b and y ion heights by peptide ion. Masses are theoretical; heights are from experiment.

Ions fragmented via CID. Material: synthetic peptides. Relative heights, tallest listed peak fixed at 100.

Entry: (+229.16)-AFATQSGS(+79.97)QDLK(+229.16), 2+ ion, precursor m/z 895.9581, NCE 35
301.207 20 b(1)
376.276 42 y(1)
448.276 17 b(2)
478.736 1 y(6) 2+
489.360 100 y(2)
519.313 19 b(3)
522.252 2 y(7) 2+
586.281 6 y(8) 2+
604.387 16 y(3)
620.361 17 b(4)
672.324 3 y(10) 2+
732.445 50 y(4)
745.858 4 y(11) 2+
748.419 30 b(5)
835.451 17 b(6)
956.465 4 y(6)
1043.497 16 y(7)
1059.471 3 b(8)
1171.556 3 y(8)
1187.530 4 b(9)
1272.603 8 y(9)
1302.557 38 b(10)
1343.641 6 y(10)
1415.641 18 b(11)
1490.709 6 y(11)

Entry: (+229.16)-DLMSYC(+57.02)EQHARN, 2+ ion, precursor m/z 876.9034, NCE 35
289.162 1 y(2)
345.197 63 b(1)
360.199 5 y(3)
457.698 3 y(7) 2+
458.281 30 b(2)
497.258 11 y(4)
582.746 3 y(9) 2+
589.322 38 b(3)
625.316 28 y(5)
648.266 6 y(10) 2+
676.354 24 b(4)
697.308 27 b(9) 2+
704.808 8 y(11) 2+
732.826 28 b(10) 2+
754.359 15 y(6)
810.877 100 b(11) 2+
839.417 28 b(5)
914.390 18 y(7)
999.448 16 b(6)
1077.453 22 y(8)
1128.490 49 b(7)
1164.485 46 y(9)
1256.549 35 b(8)
1295.526 27 y(10)
1393.608 13 b(9)
1408.610 37 y(11)
1464.645 8 b(10)

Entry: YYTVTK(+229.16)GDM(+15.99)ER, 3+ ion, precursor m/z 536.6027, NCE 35
327.134 10 b(2)
428.182 7 b(3)
451.197 2 y(3)
490.755 10 y(6) 2+
493.281 12 b(6) 2+
521.792 1 b(7) 2+
527.250 3 b(4)
541.279 8 y(7) 2+
566.224 1 y(4)
590.813 17 y(8) 2+
623.245 27 y(5)
641.337 100 y(9) 2+
722.869 4 y(10) 2+

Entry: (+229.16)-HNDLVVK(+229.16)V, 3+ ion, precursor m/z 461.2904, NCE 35
287.710 4 y(3) 2+
298.653 12 b(3) 2+
337.244 4 y(4) 2+
355.195 39 b(4) 2+
404.729 100 b(5) 2+
454.264 11 b(6) 2+
475.344 32 y(2)
574.413 46 y(3)
596.299 4 b(3)
632.893 1 b(7) 2+
673.481 10 y(4)
709.383 11 b(4)
808.451 7 b(5)

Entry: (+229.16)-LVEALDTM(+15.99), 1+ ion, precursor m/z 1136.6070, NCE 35
343.254 3 b(1)
442.323 8 b(2)
571.365 21 b(3)
642.402 24 b(4)
755.486 32 b(5)
794.360 1 y(7)
870.513 100 b(6)
971.561 37 b(7)

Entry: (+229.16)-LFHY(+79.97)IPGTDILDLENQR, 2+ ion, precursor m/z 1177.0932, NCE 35
343.254 7 b(1)
417.220 10 y(3)
490.323 18 b(2)
546.263 7 y(4)
558.288 2 y(9) 2+
619.812 1 b(8) 2+
627.382 21 b(3)
659.347 83 y(5)
677.326 1 b(9) 2+
733.868 2 b(10) 2+
742.391 4 y(13) 2+
774.374 13 y(6)
790.410 15 b(11) 2+
870.411 42 b(4)
887.458 13 y(7)
904.465 25 b(13) 2+
932.435 2 y(15) 2+
968.987 1 b(14) 2+
983.495 93 b(5)
1000.542 62 y(8)
1005.970 5 y(16) 2+
1026.008 3 b(15) 2+
1080.548 10 b(6)
1090.037 9 b(16) 2+
1115.569 16 y(9)
1137.570 76 b(7)
1216.617 7 y(10)
1238.617 5 b(8)
1273.638 14 y(11)
1353.644 62 b(9)
1370.691 100 y(12)
1466.728 14 b(10)
1483.775 16 y(13)
1579.812 11 b(11)
1694.839 39 b(12)
1726.805 8 y(14)
1807.923 3 b(13)
1863.864 5 y(15)
1936.966 11 b(14)

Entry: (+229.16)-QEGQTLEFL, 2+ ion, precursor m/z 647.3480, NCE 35
279.170 35 y(2)
358.229 3 b(1)
408.213 15 y(3)
487.271 3 b(2)
521.297 6 y(4)
544.293 1 b(3)
622.345 6 y(5)
672.351 13 b(4)
773.399 13 b(5)
807.425 4 y(7)
886.483 42 b(6)
936.467 3 y(8)
1015.526 100 b(7)
1162.594 3 b(8)

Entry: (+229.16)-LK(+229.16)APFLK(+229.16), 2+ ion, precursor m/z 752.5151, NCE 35
343.254 10 b(1)
376.276 45 y(1)
402.763 3 y(5) 2+
489.360 29 y(2)
508.339 13 b(5) 2+
564.881 14 b(6) 2+
581.392 49 y(6) 2+
636.428 9 y(3)
700.512 83 b(2)
733.481 100 y(4)
771.549 61 b(3)
804.518 58 y(5)
1015.670 16 b(5)
1128.755 40 b(6)
1161.776 30 y(6)

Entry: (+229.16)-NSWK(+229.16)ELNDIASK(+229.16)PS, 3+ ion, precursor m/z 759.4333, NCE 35
344.213 2 b(1)
431.245 2 b(2)
473.774 2 y(7) 2+
487.795 3 b(4) 2+
530.795 1 y(8) 2+
552.316 13 b(5) 2+
560.361 2 y(3)
587.337 3 y(9) 2+
608.858 8 b(6) 2+
617.324 12 b(3)
647.393 8 y(4)
651.859 2 y(10) 2+
665.880 16 b(7) 2+
718.430 16 y(5)
723.393 100 b(8) 2+
779.935 17 b(9) 2+
815.454 10 b(10) 2+
830.488 4 y(11) 2+
831.514 24 y(6)
858.970 7 b(11) 2+
923.527 4 y(12) 2+
946.541 5 y(7)
967.043 8 y(13) 2+
974.582 1 b(4)
1037.599 3 b(12) 2+
1060.584 34 y(8)
1103.625 1 b(5)
1173.668 4 y(9)
1216.709 2 b(6)
1302.710 1 y(10)

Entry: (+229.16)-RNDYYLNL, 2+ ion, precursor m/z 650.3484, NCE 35
246.145 2 y(2)
359.229 2 y(3)
386.271 1 b(1)
389.706 2 b(4) 2+
471.238 11 b(5) 2+
500.314 1 b(2)
522.292 1 y(4)
527.780 24 b(6) 2+
584.801 100 b(7) 2+
615.341 24 b(3)
685.356 3 y(5)
778.405 3 b(4)
941.468 5 b(5)
1054.552 8 b(6)

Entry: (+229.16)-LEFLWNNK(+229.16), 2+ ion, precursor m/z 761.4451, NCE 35
343.254 37 b(1)
376.276 56 y(1)
395.724 2 y(4) 2+
472.297 79 b(2)
490.319 41 y(2)
525.800 3 y(6) 2+
590.322 12 y(7) 2+
604.362 72 y(3)
619.365 70 b(3)
732.449 100 b(4)
790.441 96 y(4)
903.525 52 y(5)
918.529 43 b(5)
1032.572 36 b(6)
1050.593 65 y(6)
1146.615 23 b(7)
1179.636 38 y(7)